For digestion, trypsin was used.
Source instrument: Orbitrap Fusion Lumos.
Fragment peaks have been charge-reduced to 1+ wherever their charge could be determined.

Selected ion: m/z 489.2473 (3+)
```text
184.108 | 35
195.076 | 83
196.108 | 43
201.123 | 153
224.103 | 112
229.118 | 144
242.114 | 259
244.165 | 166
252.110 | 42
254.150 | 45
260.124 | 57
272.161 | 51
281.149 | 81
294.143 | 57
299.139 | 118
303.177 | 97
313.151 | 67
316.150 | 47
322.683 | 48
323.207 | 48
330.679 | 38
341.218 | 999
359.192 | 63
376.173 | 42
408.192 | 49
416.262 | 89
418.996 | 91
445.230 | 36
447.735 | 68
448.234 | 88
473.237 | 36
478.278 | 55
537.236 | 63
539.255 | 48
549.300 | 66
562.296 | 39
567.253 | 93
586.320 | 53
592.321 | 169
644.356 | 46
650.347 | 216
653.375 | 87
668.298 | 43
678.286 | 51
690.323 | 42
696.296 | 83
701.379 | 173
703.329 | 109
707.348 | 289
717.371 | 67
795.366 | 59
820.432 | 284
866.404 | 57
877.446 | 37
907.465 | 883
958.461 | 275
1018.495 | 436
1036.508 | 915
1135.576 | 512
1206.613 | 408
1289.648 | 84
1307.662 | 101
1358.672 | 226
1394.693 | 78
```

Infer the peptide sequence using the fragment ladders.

Given a precursor m/z of 489.2473 and a charge of 3+, the neutral mass equals 1464.720 Da.

Reading the y ions from the C-terminus, with water plus a proton (19.018) as the start:
y2 244.165: +225.147 = a gap, perhaps K + P
y3 341.218: +97.053 = P
y4 478.278: +137.060 = H
y5 592.321: +114.043 = N
y6 707.348: +115.027 = D
y7 820.432: +113.084 = L/I
y8 907.465: +87.033 = S
y9 1036.508: +129.043 = E
y10 1135.576: +99.068 = V
y11 1206.613: +71.037 = A
y12 1307.662: +101.049 = T
y13 1394.693: +87.031 = S
Intact peptide (MH+) less the final y ion: 71.03 = A

These singly charged ions give only part of the sequence: ASTAVESLDNHP(225.147 Da). Leu and Ile weigh the same, so both are written L.

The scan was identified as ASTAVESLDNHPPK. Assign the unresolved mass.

PK accounts for the 225.147 gap (calc. 225.148).
The whole peptide comes to 1464.721 Da, against 1464.720 measured.

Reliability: confident
Fragment matches: 201.123 int(SL) | 229.118 int(VE) | 242.114 b3-18 | 244.165 y2 | 252.110 int(NH) | 254.150 int(TAV-18) | 260.124 b3 | 272.161 int(TAV) | 313.151 b4-18 | 316.150 int(VES) | 323.207 y3-18 | 341.218 y3 | 359.192 int(STAV) | 445.230 y8-18(2+) | 478.278 y4 | 592.321 y5 | 690.323 y6-17 | 707.348 y6 | 820.432 y7 | 907.465 y8 | 1018.495 y9-18 | 1036.508 y9 | 1135.576 y10 | 1206.613 y11 | 1289.648 y12-18 | 1307.662 y12 | 1394.693 y13